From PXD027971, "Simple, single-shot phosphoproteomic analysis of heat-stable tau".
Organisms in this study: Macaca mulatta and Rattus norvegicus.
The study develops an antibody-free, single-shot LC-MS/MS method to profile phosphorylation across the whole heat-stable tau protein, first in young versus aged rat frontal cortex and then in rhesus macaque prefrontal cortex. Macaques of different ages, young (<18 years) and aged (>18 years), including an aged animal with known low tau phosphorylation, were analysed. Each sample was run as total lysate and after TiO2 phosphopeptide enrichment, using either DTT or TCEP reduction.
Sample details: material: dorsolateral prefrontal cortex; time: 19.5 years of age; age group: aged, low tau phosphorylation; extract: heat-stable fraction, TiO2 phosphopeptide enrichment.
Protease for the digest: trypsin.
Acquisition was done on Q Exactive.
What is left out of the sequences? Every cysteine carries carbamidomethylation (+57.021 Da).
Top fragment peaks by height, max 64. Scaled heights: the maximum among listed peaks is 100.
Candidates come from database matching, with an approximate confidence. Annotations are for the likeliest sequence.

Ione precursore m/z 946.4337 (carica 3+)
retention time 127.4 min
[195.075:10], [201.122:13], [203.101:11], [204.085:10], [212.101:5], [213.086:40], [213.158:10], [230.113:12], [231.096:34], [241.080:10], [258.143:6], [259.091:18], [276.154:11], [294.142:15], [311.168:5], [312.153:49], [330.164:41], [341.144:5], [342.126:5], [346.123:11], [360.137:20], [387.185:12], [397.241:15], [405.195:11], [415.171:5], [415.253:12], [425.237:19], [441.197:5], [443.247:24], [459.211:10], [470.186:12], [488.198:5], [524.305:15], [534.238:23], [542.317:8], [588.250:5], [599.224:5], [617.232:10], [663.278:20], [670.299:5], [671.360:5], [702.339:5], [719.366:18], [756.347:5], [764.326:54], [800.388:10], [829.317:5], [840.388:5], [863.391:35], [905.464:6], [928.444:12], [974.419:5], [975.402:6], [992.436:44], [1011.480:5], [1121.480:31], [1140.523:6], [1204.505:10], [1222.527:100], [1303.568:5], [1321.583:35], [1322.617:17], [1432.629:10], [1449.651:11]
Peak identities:
276.154	y2 +EK
405.195	y3 +E
203.101	y3++
534.238	y4 +E
663.278	y5 +E
764.326	y6 +T
863.391	y7 +V
992.436	y8 +E
1121.480	y9 +E
1222.527	y10 +T
1321.583	y11 +V
1449.651	y12 +Q
231.096	b2 +ET
330.164	b3 +V
443.247	b4 +I
542.317	b5 +V
671.360	b6 +E
258.143	y2-H2O
387.185	y3-H2O
974.419	y8-H2O
975.402	y8-NH3
1204.505	y10-H2O
1432.629	y12-NH3
213.086	b2-H2O
312.153	b3-H2O
425.237	b4-H2O
524.305	b5-H2O
415.253	a4
201.122	internal-TV
212.101	internal-QT-H2O
213.158	internal-VI
230.113	internal-QT
241.080	internal-EE-H2O
259.091	internal-EE
342.126	internal-TEE-H2O
360.137	internal-TEE
488.198	internal-EEQT
Candidates, best first:
1) ETVIVEEQTEETQVTEEVTEEEEK	99%
Calculated monoisotopic mass: 2836.2873 Da | Mass error: -2.8 ppm | Matched intensity: 77%